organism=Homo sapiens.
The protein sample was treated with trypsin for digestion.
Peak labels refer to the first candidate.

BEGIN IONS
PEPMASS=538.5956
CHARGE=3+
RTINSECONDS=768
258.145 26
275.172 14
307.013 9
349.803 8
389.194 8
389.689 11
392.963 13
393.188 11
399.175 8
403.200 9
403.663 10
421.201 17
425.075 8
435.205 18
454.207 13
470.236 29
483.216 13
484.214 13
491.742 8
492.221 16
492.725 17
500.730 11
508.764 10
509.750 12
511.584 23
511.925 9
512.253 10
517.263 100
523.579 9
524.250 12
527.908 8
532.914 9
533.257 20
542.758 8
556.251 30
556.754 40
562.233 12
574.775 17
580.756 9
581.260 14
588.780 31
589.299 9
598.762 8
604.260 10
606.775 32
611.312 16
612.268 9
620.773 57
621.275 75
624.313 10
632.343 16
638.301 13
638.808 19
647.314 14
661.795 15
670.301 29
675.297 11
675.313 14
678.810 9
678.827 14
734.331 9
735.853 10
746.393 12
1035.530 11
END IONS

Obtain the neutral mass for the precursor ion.
It is 1612.765 Da, since (m/z − 1.00728) × 3 gives that value.

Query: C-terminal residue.
K (lysine).

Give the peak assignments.
275.17 y2 +QK, 470.24 y7++, 562.23 b4, 675.31 b5 +L, 435.21 b6++ +H[Carbamidomethyl], 492.22 b7++ +N, 556.25 b8++ +Q, 620.77 b9++ +E, 670.30 b10++ +V, 734.33 b11++ +Q, 258.15 y2-NH3, 1035.53 y8-NH3, 647.31 y10-NH3++, 611.31 b5-CH4SO, 483.22 b7-H2O++, 612.27 b9-NH3++, 661.80 b10-NH3++, 517.26 prec-CH4SO+++, 532.91 prec-NH3+++, 492.73 b7++ iso1, 556.75 b8++ iso1, 621.28 b9++ iso1

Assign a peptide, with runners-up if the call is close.
RM[Oxidation]EELH[Carbamidomethyl]NQEVQK
Reliability: fairly high, 90%